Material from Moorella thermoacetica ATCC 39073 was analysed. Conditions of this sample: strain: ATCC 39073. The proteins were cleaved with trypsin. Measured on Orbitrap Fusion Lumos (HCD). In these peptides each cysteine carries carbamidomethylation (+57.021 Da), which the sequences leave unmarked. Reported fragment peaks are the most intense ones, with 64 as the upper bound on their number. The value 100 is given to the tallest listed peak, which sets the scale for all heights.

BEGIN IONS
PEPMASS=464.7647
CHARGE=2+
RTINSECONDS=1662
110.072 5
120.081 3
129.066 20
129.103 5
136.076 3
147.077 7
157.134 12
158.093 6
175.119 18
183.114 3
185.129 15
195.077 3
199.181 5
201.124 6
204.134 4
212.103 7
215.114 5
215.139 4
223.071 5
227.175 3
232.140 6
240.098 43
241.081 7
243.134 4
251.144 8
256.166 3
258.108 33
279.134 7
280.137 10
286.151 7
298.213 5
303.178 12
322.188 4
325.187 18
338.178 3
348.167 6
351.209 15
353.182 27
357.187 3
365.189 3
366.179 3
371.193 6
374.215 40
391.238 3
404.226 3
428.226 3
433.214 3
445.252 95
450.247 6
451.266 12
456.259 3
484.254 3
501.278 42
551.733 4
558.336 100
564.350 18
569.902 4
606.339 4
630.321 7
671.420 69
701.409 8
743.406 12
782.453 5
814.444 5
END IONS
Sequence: EQILAAAGR (99%)
Elemental formula: C39H69N13O13
Calculated monoisotopic mass: 927.5138 Da
Mass error: +1.1 ppm
Explained intensity: 67%
Cleavages seen: 7 of 8
Precursor neutral mass: 927.515 Da
Residues the ladder does not order: E1-Q2
Identified fragments: int. AG 129.066; int. LA-CO 157.134; y1-NH3 158.093; y1 175.119; int. LA 185.129; int. IL-CO 199.181; y2-NH3 215.114; int. IL 227.175; y2 232.140; b2-H2O 240.098; b2-NH3 241.081; int. LAA 256.166; b2 258.108; y3-NH3 286.151; int. ILA 298.213; y3 303.178; b3-H2O 353.182; y4-NH3 357.187; b3 371.193; y4 374.215; y5-NH3 428.226; y5 445.252; y6 558.336; y7 671.420; y8-NH3 782.453
Looks chimeric with: EVHLIYR (2+), giving b3 366.179; y3 451.266; y4 564.350; y5 701.409